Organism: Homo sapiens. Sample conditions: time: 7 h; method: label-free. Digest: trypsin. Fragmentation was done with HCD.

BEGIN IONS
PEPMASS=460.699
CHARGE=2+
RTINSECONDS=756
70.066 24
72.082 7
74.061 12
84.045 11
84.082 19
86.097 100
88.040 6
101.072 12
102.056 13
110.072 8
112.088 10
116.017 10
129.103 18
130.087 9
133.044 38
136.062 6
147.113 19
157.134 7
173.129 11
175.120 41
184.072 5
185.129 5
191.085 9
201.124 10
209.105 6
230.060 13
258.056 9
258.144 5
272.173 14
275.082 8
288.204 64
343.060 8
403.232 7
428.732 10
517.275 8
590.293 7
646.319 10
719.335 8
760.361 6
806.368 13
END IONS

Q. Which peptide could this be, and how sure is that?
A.
1. C(+57.02)NENDIR (confidence 99%)

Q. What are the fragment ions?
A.
175.12,y1
288.20,y2
403.23,y3
517.28,y4
646.32,y5
760.36,y6
275.08,b2
258.06,b2-NH3
133.04,a1
84.05,E-H2O immonium
86.10,L/I immonium
88.04,D immonium
102.06,E immonium
112.09,R-NH3 immonium

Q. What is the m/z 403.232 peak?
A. m/z 403.232 is assigned as y3, that is, the last 3 residues (DIR), charge 1+.